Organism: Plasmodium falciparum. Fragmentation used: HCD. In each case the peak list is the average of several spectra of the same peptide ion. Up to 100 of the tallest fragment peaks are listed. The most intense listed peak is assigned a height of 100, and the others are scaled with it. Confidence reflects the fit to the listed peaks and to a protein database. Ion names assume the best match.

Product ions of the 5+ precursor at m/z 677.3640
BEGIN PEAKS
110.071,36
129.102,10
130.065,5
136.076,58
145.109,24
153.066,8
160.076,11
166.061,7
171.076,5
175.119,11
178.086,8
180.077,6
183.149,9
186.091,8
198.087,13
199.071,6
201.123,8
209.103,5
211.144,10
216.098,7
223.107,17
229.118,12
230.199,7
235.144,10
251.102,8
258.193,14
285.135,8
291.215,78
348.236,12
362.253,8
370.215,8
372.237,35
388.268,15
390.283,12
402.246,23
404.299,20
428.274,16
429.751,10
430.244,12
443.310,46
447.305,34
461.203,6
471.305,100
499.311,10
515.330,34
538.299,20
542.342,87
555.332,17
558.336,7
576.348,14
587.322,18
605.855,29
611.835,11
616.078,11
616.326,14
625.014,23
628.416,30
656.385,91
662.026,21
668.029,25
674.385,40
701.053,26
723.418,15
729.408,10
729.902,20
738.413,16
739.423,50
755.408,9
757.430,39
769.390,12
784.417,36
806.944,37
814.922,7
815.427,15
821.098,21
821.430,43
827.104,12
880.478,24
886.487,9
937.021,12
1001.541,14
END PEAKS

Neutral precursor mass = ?
In daltons, 3381.784, from (m/z − 1.00728) × 5.

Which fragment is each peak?
H immonium at 110.071, Y immonium at 136.076, whole tag at 145.109, internal AN at 186.091, internal NT-H2O at 198.087, internal VE-CO at 201.123, internal NT at 216.098, internal SY-CO at 223.107, internal VE at 229.118, a_1 at 230.199, internal SY at 251.102, b_1 at 258.193, internal FH at 285.135, y_1 at 291.215, b_2 at 372.237, y_2 at 390.283, a_3 at 443.310, y_3 at 447.305, b_3 at 471.305, y_11^3 at 538.299, b_4 at 542.342, y_7^2 at 555.332, y_4-H2O at 558.336, y_4 at 576.348, y_12^3 at 587.322, y_8^2 at 605.855, y_13^3 at 625.014, b_5 at 656.385, y_14^3 at 668.029, y_9^2 at 674.385, y_15^3 at 701.053, y_5 at 723.418, y_10-H2O^2 at 729.408, y_10-NH3^2 at 729.902, y_10^2 at 738.413, b_6-H2O at 739.423, y_16^3 at 755.408, b_6 at 757.430, y_17^3 at 784.417, y_11^2 at 806.944, y_18^3 at 827.104, y_12^2 at 880.478, b_7-H2O at 886.487, y_13^2 at 937.021, y_14^2 at 1001.541

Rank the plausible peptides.
1) (itraq4)-INVANTFQSYVELFHQHTNK(itraq4)FEGVK(itraq4) - firm, 99%

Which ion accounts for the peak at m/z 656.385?
m/z 656.385 corresponds to b_5, i.e. the first 5 residues (INVAN), charge 1+.

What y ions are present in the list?
y1, y2, y3, y4, y5, y7, y8, y9, y10, y11, y12, y13, y14, y15, y16, y17 and y18.

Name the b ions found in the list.
b1, b2, b3, b4, b5 and b6.